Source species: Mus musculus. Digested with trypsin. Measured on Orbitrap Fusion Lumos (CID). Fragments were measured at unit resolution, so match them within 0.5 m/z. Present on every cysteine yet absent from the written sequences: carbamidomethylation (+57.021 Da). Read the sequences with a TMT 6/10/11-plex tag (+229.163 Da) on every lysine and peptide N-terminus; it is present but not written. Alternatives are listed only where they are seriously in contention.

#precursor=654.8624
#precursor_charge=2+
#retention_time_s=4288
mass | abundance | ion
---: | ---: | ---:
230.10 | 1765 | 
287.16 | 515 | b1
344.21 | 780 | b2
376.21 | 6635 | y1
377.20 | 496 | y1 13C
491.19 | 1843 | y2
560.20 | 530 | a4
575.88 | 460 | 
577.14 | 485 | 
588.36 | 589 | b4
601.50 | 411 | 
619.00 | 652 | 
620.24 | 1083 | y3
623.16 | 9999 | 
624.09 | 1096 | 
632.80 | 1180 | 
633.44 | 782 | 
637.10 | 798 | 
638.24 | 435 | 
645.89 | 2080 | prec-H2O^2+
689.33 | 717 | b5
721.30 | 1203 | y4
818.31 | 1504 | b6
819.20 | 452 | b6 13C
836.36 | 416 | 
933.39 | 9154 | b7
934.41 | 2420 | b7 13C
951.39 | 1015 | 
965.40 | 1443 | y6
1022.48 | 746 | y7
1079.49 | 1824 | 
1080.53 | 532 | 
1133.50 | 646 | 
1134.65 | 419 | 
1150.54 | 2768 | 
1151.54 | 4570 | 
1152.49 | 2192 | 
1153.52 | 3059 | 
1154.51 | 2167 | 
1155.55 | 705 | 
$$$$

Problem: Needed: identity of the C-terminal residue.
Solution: Residue: lysine (K).

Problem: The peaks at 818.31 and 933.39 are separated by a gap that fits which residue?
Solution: The interval measures 115.08 and matches aspartate (D), residue mass 115.03.

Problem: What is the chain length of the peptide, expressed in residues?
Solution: A total of 8 residues.

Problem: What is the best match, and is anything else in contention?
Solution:
1. GGPFTEDK | near certain, 99%

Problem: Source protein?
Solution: Solute carrier family 15 member 4 (Slc15a4, Q91W98), residues 305 to 312.

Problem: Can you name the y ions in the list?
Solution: y1, y2, y3, y4, y6 and y7.

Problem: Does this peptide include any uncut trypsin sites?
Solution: Count: 0.